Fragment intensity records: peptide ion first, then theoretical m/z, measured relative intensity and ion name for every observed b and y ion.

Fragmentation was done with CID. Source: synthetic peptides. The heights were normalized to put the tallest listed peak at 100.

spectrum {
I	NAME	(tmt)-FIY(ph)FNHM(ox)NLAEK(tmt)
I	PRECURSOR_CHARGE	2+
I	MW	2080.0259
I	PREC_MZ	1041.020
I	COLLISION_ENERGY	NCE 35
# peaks
376.28 Th, 90 [y1]
377.24 Th, 45 [b1]
475.76 Th, 5 [y6^2]
490.32 Th, 54 [b2]
505.32 Th, 47 [y2]
544.29 Th, 15 [y7^2]
576.36 Th, 48 [y3]
689.44 Th, 41 [y4]
696.80 Th, 5 [b8^2]
733.35 Th, 36 [b3]
753.35 Th, 3 [b9^2]
788.86 Th, 15 [b10^2]
796.36 Th, 5 [y10^2]
803.48 Th, 47 [y5]
852.90 Th, 15 [y11^2]
853.39 Th, 40 [b11^2]
880.42 Th, 34 [b4]
950.52 Th, 44 [y6]
994.46 Th, 100 [b5]
1087.58 Th, 45 [y7]
1131.52 Th, 28 [b6]
1201.62 Th, 34 [y8]
1278.56 Th, 17 [b7]
1348.69 Th, 18 [y9]
1392.60 Th, 16 [b8]
1505.68 Th, 18 [b9]
1576.72 Th, 22 [b10]
1591.72 Th, 20 [y10]
1704.80 Th, 21 [y11]
1705.76 Th, 58 [b11]
}

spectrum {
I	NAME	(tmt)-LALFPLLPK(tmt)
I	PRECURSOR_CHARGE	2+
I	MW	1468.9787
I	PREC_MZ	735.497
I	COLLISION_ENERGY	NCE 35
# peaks
343.25 Th, 24 [b1]
376.28 Th, 28 [y1]
414.29 Th, 10 [b2]
472.31 Th, 6 [y6^2]
473.33 Th, 67 [y2]
527.38 Th, 34 [b3]
528.85 Th, 15 [y7^2]
564.37 Th, 2 [y8^2]
586.41 Th, 12 [y3]
674.44 Th, 76 [b4]
699.50 Th, 5 [y4]
796.55 Th, 100 [y5]
884.58 Th, 7 [b6]
943.62 Th, 33 [y6]
997.66 Th, 25 [b7]
1056.70 Th, 13 [y7]
1127.74 Th, 5 [y8]
}

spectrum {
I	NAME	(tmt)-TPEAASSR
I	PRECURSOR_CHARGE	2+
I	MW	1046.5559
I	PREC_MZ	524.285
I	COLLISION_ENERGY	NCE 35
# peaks
175.12 Th, 10 [y1]
262.15 Th, 2 [y2]
331.22 Th, 43 [b1]
349.18 Th, 2 [y3]
359.18 Th, 1 [y7^2]
420.22 Th, 2 [y4]
428.27 Th, 3 [b2]
491.26 Th, 44 [y5]
557.31 Th, 32 [b3]
620.30 Th, 2 [y6]
628.35 Th, 11 [b4]
699.39 Th, 23 [b5]
717.35 Th, 100 [y7]
786.42 Th, 12 [b6]
873.45 Th, 11 [b7]
}

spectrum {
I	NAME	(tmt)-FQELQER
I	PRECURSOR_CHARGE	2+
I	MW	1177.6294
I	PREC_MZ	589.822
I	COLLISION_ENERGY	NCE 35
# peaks
175.12 Th, 17 [y1]
304.16 Th, 5 [y2]
377.24 Th, 26 [b1]
401.71 Th, 1 [y6^2]
432.22 Th, 6 [y3]
505.30 Th, 29 [b2]
545.30 Th, 79 [y4]
634.34 Th, 100 [b3]
674.35 Th, 18 [y5]
747.42 Th, 51 [b4]
802.41 Th, 33 [y6]
875.48 Th, 44 [b5]
1004.53 Th, 72 [b6]
}